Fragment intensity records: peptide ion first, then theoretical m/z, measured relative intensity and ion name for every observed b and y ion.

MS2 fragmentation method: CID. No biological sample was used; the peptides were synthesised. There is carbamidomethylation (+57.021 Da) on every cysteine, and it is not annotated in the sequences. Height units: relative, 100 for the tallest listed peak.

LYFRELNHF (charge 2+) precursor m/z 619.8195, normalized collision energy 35
mz:1073.553 ab:5 b8
mz:962.484 ab:11 y7
mz:936.494 ab:48 b7
mz:822.451 ab:15 b6
mz:815.416 ab:4 y6
mz:709.367 ab:8 b5
mz:580.324 ab:4 b4
mz:563.277 ab:16 y8++
mz:537.280 ab:100 b8++
mz:530.272 ab:5 y4
mz:481.746 ab:11 y7++
mz:468.751 ab:1 b7++
mz:417.188 ab:6 y3
mz:408.212 ab:5 y6++
mz:303.145 ab:13 y2
mz:277.155 ab:5 b2

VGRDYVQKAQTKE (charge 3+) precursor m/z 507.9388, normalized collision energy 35
mz:1017.548 ab:1 b9
mz:946.510 ab:4 b8
mz:832.452 ab:5 y7
mz:818.416 ab:32 b7
mz:711.870 ab:6 y12++
mz:704.394 ab:18 y6
mz:690.357 ab:30 b6
mz:687.878 ab:100 b12++
mz:683.360 ab:2 y11++
mz:623.831 ab:28 b11++
mz:605.309 ab:1 y10++
mz:591.289 ab:14 b5
mz:576.299 ab:35 y5
mz:573.307 ab:10 b10++
mz:547.796 ab:23 y9++
mz:473.759 ab:8 b8++
mz:466.264 ab:4 y8++
mz:428.225 ab:20 b4
mz:416.730 ab:4 y7++
mz:409.711 ab:7 b7++
mz:377.203 ab:7 y3
mz:352.701 ab:6 y6++
mz:345.682 ab:3 b6++
mz:313.198 ab:2 b3
mz:276.155 ab:3 y2
mz:214.616 ab:1 b4++
mz:148.060 ab:4 y1

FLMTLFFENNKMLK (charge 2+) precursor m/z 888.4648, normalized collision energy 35
mz:1629.817 ab:23 b13
mz:1628.854 ab:2 y13
mz:1516.733 ab:21 b12
mz:1515.770 ab:7 y12
mz:1385.692 ab:13 b11
mz:1384.729 ab:13 y11
mz:1283.682 ab:30 y10
mz:1257.597 ab:2 b10
mz:1170.598 ab:100 y9
mz:1143.554 ab:4 b9
mz:1029.511 ab:5 b8
mz:1023.529 ab:69 y8
mz:900.469 ab:2 b7
mz:876.461 ab:32 y7
mz:815.412 ab:12 b13++
mz:814.931 ab:17 y13++
mz:758.870 ab:7 b12++
mz:758.389 ab:55 y12++
mz:753.400 ab:43 b6
mz:747.418 ab:24 y6
mz:693.350 ab:10 b11++
mz:642.344 ab:10 y10++
mz:633.375 ab:10 y5
mz:606.332 ab:7 b5
mz:585.802 ab:7 y9++
mz:519.332 ab:5 y4
mz:512.268 ab:2 y8++
mz:493.248 ab:8 b4
mz:392.200 ab:4 b3
mz:391.237 ab:8 y3
mz:261.160 ab:6 b2
mz:260.197 ab:1 y2

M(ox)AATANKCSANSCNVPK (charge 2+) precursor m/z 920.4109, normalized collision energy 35
mz:1596.656 ab:75 b15
mz:1550.705 ab:17 y14
mz:1449.657 ab:17 y13
mz:1378.620 ab:33 y12
mz:1264.577 ab:25 y11
mz:1223.514 ab:8 b12
mz:1136.482 ab:100 y10
mz:1022.439 ab:17 b10
mz:976.452 ab:42 y9
mz:889.420 ab:42 y8
mz:864.370 ab:8 b8
mz:818.383 ab:25 y7
mz:811.375 ab:25 y15++
mz:798.832 ab:42 b15++
mz:775.856 ab:33 y14++
mz:749.298 ab:17 b14++
mz:704.340 ab:33 y6
mz:617.308 ab:17 y5
mz:391.165 ab:8 b4

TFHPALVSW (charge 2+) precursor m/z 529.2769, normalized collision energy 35
mz:853.457 ab:52 b8
mz:809.430 ab:2 y7
mz:766.425 ab:100 b7
mz:672.372 ab:7 y6
mz:667.356 ab:26 b6
mz:554.272 ab:4 b5
mz:504.282 ab:3 y4
mz:483.235 ab:2 b4
mz:427.232 ab:7 b8++
mz:391.198 ab:14 y3
mz:386.182 ab:8 b3
mz:383.716 ab:1 b7++
mz:292.129 ab:77 y2
mz:205.097 ab:35 y1

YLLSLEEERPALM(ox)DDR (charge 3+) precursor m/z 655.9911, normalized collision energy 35
mz:901.951 ab:4 y15++
mz:896.427 ab:2 b15++
mz:848.440 ab:2 b7
mz:845.409 ab:100 y14++
mz:838.914 ab:2 b14++
mz:833.382 ab:6 y7
mz:788.867 ab:43 y13++
mz:745.351 ab:13 y12++
mz:719.397 ab:1 b6
mz:688.809 ab:13 y11++
mz:624.288 ab:7 y10++
mz:590.355 ab:3 b5
mz:567.295 ab:4 b9++
mz:559.767 ab:3 y9++
mz:495.245 ab:2 y8++
mz:477.271 ab:2 b4
mz:417.195 ab:1 y7++
mz:390.239 ab:3 b3
mz:290.146 ab:2 y2
mz:277.155 ab:13 b2

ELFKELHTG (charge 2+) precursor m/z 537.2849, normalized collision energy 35
mz:944.520 ab:2 y8
mz:897.483 ab:2 b7
mz:831.436 ab:5 y7
mz:684.367 ab:2 y6
mz:647.340 ab:2 b5
mz:556.273 ab:2 y5
mz:518.297 ab:2 b4
mz:499.769 ab:5 b8++
mz:472.764 ab:100 y8++
mz:449.245 ab:5 b7++
mz:427.230 ab:3 y4
mz:416.222 ab:4 y7++
mz:324.174 ab:1 b5++
mz:314.146 ab:2 y3
mz:243.134 ab:2 b2
mz:177.087 ab:2 y2

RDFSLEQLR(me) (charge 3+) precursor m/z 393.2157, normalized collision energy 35
mz:876.421 ab:1 b7
mz:748.362 ab:7 b6
mz:672.404 ab:3 y5
mz:619.320 ab:50 b5
mz:559.320 ab:68 y4
mz:506.236 ab:47 b4
mz:495.256 ab:13 b8++
mz:453.756 ab:1 y7++
mz:438.714 ab:20 b7++
mz:430.277 ab:93 y3
mz:419.204 ab:5 b3
mz:380.222 ab:2 y6++
mz:374.685 ab:100 b6++
mz:336.706 ab:25 y5++
mz:310.164 ab:28 b5++
mz:302.219 ab:30 y2
mz:280.164 ab:28 y4++
mz:272.135 ab:2 b2
mz:253.622 ab:7 b4++
mz:215.642 ab:13 y3++
mz:189.135 ab:19 y1

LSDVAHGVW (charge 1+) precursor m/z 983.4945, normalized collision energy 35
mz:783.378 ab:3 y7
mz:779.405 ab:100 b8
mz:680.336 ab:26 b7
mz:668.352 ab:5 y6
mz:623.315 ab:23 b6
mz:569.283 ab:6 y5
mz:498.246 ab:13 y4

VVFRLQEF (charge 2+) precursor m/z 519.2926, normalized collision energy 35
mz:938.509 ab:3 y7
mz:872.499 ab:43 b7
mz:839.441 ab:100 y6
mz:743.456 ab:73 b6
mz:692.373 ab:7 y5
mz:615.398 ab:15 b5
mz:536.271 ab:6 y4
mz:502.314 ab:19 b4
mz:469.758 ab:3 y7++
mz:436.753 ab:55 b7++
mz:423.187 ab:17 y3
mz:420.224 ab:4 y6++
mz:372.232 ab:4 b6++
mz:346.213 ab:2 b3
mz:295.129 ab:18 y2
mz:199.144 ab:31 b2
mz:166.086 ab:17 y1

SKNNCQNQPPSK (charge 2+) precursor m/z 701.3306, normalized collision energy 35
mz:1255.548 ab:5 b11
mz:1186.527 ab:42 y10
mz:1072.484 ab:34 y9
mz:1071.464 ab:4 b9
mz:974.411 ab:74 b8
mz:958.441 ab:12 y8
mz:846.352 ab:10 b7
mz:798.410 ab:7 y7
mz:670.352 ab:26 y6
mz:657.815 ab:16 y11++
mz:628.278 ab:4 b11++
mz:604.251 ab:7 b5
mz:593.767 ab:5 y10++
mz:584.762 ab:4 b10++
mz:556.309 ab:11 y5
mz:536.746 ab:7 y9++
mz:428.250 ab:100 y4
mz:331.198 ab:22 y3
mz:330.177 ab:5 b3
mz:216.134 ab:5 b2

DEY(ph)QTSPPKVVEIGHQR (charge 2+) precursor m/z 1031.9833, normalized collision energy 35
mz:1888.848 ab:5 b16
mz:1760.789 ab:4 b15
mz:1623.730 ab:1 b14
mz:1566.709 ab:7 b13
mz:1453.625 ab:9 b12
mz:1447.802 ab:4 y13
mz:1346.754 ab:12 y12
mz:1324.582 ab:6 b11
mz:1259.722 ab:100 y11
mz:1225.514 ab:7 b10
mz:1162.669 ab:9 y10
mz:1065.616 ab:4 y9
mz:998.350 ab:5 b8
mz:974.470 ab:92 y16++
mz:937.521 ab:19 y8
mz:909.949 ab:22 y15++
mz:901.298 ab:7 b7
mz:880.898 ab:1 b15++
mz:838.453 ab:27 y7
mz:812.369 ab:1 b14++
mz:804.245 ab:6 b6
mz:788.434 ab:28 y14++
mz:783.858 ab:2 b13++
mz:739.385 ab:18 y6
mz:727.316 ab:1 b12++
mz:724.404 ab:7 y13++
mz:717.213 ab:4 b5
mz:673.881 ab:5 y12++
mz:662.795 ab:1 b11++
mz:630.365 ab:19 y11++
mz:616.165 ab:4 b4
mz:610.342 ab:19 y5
mz:581.838 ab:2 y10++
mz:533.312 ab:2 y9++
mz:497.258 ab:11 y4
mz:488.106 ab:5 b3
mz:469.264 ab:3 y8++
mz:440.236 ab:2 y3
mz:303.178 ab:2 y2